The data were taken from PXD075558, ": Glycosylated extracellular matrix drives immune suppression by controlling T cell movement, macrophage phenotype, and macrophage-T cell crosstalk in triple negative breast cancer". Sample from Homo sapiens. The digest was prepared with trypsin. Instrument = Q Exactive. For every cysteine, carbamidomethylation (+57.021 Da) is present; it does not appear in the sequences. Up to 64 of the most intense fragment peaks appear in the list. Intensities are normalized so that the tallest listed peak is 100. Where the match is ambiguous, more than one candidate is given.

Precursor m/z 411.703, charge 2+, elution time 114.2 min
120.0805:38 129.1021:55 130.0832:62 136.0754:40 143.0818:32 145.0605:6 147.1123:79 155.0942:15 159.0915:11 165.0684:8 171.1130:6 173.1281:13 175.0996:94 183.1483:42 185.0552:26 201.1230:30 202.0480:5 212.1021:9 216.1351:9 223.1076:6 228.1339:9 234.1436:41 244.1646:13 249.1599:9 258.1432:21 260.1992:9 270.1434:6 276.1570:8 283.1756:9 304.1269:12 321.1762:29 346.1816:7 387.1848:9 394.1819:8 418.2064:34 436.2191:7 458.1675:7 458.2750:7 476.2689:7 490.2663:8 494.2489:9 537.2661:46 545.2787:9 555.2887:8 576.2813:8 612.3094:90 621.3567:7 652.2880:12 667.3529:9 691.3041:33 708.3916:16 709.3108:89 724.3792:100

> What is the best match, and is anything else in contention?
IGDTW(+15.99)SK
Confidence: 0.90
Other candidates: none

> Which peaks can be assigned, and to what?
  709.3108 y6
  147.1123 y1
  129.1021 y1-H2O
  537.2661 y4
  234.1436 y2
  418.2064 y3-H2O
  691.3041 y6-H2O
  258.1432 a3
  652.2880 y5
  159.0915 Imm-W
  216.1351 y2-H2O
  387.1848 b4
  436.2191 y3
  171.1130 b2

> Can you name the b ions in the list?
b2 and b4.

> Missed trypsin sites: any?
No site was missed.

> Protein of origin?
Fibronectin (FN1, P02751), residues 242 to 248.